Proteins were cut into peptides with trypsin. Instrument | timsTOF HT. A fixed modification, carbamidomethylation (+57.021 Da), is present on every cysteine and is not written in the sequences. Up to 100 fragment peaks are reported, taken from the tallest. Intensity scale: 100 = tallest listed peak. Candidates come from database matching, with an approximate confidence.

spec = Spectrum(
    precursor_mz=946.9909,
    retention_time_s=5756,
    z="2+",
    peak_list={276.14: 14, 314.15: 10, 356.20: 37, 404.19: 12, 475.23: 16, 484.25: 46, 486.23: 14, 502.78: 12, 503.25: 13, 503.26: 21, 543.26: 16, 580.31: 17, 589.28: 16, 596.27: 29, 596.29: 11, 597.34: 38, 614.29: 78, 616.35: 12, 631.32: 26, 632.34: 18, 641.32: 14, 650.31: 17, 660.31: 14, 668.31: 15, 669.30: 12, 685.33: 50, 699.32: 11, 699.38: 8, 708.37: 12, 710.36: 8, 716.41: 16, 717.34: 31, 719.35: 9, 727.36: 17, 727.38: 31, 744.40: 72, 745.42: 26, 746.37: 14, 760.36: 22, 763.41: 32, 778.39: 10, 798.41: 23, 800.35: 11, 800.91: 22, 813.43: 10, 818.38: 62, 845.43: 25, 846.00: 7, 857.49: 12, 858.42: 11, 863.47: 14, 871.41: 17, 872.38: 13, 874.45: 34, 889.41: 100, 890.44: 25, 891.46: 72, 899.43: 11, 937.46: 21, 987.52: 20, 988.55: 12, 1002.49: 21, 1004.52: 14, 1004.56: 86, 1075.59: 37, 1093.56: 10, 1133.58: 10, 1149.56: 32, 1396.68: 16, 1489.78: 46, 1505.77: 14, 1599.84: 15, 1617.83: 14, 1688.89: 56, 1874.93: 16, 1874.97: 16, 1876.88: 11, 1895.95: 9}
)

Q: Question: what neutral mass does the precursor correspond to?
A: Taking the proton mass 1.00728 off the m/z and then multiplying by 2 gives 1891.967 Da.

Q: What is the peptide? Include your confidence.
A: IQNQLFFIATQNAQAW (very high)

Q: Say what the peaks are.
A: 276.14 = y2 | 404.19 = y3 | 475.23 = y4 | 589.28 = y5 | 717.34 = y6 | 818.38 = y7 | 889.41 = y8 | 1002.49 = y9 | 1149.56 = y10 | 356.20 = b3 | 484.25 = b4 | 597.34 = b5 | 744.40 = b6 | 891.46 = b7 | 1004.56 = b8 | 1075.59 = b9 | 1489.78 = b13 | 1617.83 = b14 | 1688.89 = b15 | 800.35 = y7-18 | 871.41 = y8-18 | 872.38 = y8-17 | 580.31 = b5-17 | 727.38 = b6-17 | 874.45 = b7-17 | 987.52 = b8-17 | 1599.84 = b14-18 | 716.41 = a6 | 863.47 = a7 | 314.15 = int(QNA) | 503.26 = int(NQLF)